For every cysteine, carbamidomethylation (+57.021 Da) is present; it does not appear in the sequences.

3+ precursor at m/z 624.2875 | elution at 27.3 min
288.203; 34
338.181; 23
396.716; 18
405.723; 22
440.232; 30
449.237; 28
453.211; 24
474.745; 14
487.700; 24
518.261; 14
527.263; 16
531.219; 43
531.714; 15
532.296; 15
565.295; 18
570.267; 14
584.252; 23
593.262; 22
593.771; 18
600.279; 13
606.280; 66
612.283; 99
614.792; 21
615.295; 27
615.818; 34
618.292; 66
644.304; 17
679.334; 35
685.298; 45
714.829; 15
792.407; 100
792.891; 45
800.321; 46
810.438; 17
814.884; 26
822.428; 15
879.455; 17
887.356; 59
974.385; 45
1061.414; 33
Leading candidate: EEKPVGGLSSSDTMDYR (99%)
Modifications: none
Error: -0.4 ppm
Neutral mass: 1869.841 Da
Order taken from the database: E1-L8, Y16-R17
Fragment matches:
- 338.181: y2
- 453.211: y3
- 584.252: y4
- 685.298: y5
- 800.321: y6
- 887.356: y7
- 974.385: y8
- 487.700: y8++
- 1061.414: y9
- 531.219: y9++
- 810.438: b8
- 405.723: b8++
- 449.237: b9++
- 593.771: b12++
- 644.304: b13++
- 565.295: b5-H2O
- 679.334: b7-H2O
- 396.716: b8-H2O++
- 879.455: b9-H2O
- 440.232: b9-H2O++
- 527.263: b11-H2O++
- 618.292: p-H2O+++

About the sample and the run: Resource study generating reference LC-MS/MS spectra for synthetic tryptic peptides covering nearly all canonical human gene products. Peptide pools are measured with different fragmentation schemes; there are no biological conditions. Fragmented by HCD. Sample: chemically synthesised peptides.